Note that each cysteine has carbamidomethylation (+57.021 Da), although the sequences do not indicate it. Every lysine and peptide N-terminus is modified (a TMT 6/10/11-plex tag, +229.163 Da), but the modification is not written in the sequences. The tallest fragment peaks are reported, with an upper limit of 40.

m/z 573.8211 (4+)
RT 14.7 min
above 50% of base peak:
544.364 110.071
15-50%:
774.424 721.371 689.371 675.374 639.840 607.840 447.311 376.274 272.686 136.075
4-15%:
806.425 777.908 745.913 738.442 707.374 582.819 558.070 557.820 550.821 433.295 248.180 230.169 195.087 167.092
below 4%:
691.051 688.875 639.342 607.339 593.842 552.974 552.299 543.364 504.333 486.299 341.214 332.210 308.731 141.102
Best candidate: M(ox)KETAENYLGHPAK
Confidence in the match: 99%
Modified residues: oxidation on M1
Molecular formula: C93[13C]12H169N22[15N]3O29S
Matched intensity: 67%
Backbone bonds with an ion: 8 of 13
Source protein: Stress-70 protein, mitochondrial (HSPA9, Q5ZM98)
Peak assignments:
imm H	110.071
imm Y	136.075
internal-GH-CO	167.092
internal-GH	195.087
tag ion	230.169
y3++	272.686
y4++	341.214
y1	376.274
y2	447.311
y3	544.364
precursor-CH4SO++++	557.820
precursor-CH4SO++++ isotope	558.070
b6++	582.819
b7++	639.840
b8++	721.371
y5	738.442
b9++	777.908
b10++	806.425

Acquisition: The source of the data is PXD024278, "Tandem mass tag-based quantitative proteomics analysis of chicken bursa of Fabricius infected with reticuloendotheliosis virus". Organism: Gallus gallus. The sample: strain: specific-pathogen-free chicken; material: bursa of Fabricius; fraction: 5. The digestion used trypsin. Instrument: Q Exactive Plus; fragmentation: HCD.